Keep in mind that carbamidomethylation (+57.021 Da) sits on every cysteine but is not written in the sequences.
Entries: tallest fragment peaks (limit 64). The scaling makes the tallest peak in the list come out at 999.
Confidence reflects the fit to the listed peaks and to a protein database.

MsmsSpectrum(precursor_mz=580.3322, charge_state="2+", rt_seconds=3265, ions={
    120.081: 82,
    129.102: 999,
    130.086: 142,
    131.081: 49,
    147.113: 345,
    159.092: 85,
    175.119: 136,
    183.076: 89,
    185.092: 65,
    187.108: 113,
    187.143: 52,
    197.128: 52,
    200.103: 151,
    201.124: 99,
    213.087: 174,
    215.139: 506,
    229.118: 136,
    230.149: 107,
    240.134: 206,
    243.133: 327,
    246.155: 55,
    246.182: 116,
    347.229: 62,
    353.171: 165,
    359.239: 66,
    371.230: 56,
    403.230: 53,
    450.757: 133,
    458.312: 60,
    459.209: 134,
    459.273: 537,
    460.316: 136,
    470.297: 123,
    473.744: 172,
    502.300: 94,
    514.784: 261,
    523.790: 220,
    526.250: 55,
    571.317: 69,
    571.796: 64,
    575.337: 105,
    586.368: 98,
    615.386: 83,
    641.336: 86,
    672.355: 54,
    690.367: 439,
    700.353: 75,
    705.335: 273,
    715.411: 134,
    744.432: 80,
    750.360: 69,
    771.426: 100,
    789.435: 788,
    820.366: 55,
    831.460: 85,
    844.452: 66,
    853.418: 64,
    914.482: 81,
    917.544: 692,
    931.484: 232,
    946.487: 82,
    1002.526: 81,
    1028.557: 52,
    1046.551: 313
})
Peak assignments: [(129.102, "y1-H2O"), (130.086, "y1-NH3"), (147.113, "y1"), (201.124, "TV internal"), (215.139, "a2"), (229.118, "DL internal"), (243.133, "b2"), (246.182, "y2"), (347.229, "y3"), (371.230, "b3"), (450.757, "y8-NH3++"), (459.273, "y8++"), (460.316, "y4"), (470.297, "b4"), (514.784, "y9-H2O++"), (523.790, "y9++"), (575.337, "y5"), (672.355, "y6-H2O"), (690.367, "y6"), (700.353, "b6"), (771.426, "y7-H2O"), (789.435, "y7"), (914.482, "b8"), (1028.557, "y9-H2O")]
Proposed peptide: IEKVDDLTVK
Match probability: 99%
Runners-up: none in contention
PTMs: none
Monoisotopic mass: 1158.6496 Da
Precursor error: +0.2 ppm
Bond coverage: 9 of 9
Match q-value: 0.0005

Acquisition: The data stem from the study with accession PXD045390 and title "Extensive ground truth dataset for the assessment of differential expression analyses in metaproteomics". Proteins were cut into peptides with trypsin. Mass spectrometer Orbitrap Exploris 480, fragmentation HCD.